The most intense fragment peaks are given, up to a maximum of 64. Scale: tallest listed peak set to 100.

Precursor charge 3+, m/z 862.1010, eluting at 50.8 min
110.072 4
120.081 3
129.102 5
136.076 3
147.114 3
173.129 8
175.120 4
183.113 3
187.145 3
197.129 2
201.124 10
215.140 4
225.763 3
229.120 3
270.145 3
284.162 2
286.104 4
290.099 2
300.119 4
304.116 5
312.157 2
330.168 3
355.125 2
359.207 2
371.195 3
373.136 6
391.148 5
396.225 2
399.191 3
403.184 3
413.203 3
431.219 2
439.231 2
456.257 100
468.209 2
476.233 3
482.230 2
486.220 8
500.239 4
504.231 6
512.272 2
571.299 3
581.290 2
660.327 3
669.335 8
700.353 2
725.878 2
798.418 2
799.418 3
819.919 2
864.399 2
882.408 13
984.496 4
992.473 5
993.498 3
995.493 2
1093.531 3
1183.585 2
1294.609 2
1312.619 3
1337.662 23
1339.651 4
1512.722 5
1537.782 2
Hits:
1. LSSDTITVETSLPFTGHNIDPPSR [99%]
PTMs: none; Molecular formula: C112H178N30O40; Share of listed intensity explained: 72%; Backbone bonds with an ion: 13 of 23; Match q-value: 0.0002
Assignments: 456.257 = y4, 1337.662 = y12, 201.124 = b2, 173.129 = a2, 486.220 = b5-H2O, 669.335 = y12++, 504.231 = b5, 391.148 = SSDT internal, 304.116 = SDT internal, 110.072 = imm. H, 286.104 = SDT-H2O internal, 175.120 = y1, 984.496 = y18++, 215.140 = TI internal, 120.081 = imm. F, 330.168 = DTI internal, 403.184 = b4, 1093.531 = y10, 183.113 = b2-H2O, 270.145 = b3-H2O, 187.145 = TI-CO internal, 799.418 = b8-H2O, 660.327 = y12-H2O++, 229.120 = VE internal, 476.233 = a5, 312.157 = DTI-H2O internal, 197.129 = TI-H2O internal, 439.231 = y4-NH3, 1183.585 = y22-H2O++, 290.099 = SSD internal, 798.418 = y7, 1537.782 = y14, 819.919 = y15++, 725.878 = y13++, 700.353 = b7-H2O, 359.207 = y3

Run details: The peptides come from proteins digested with trypsin. The spectra were recorded with HCD fragmentation.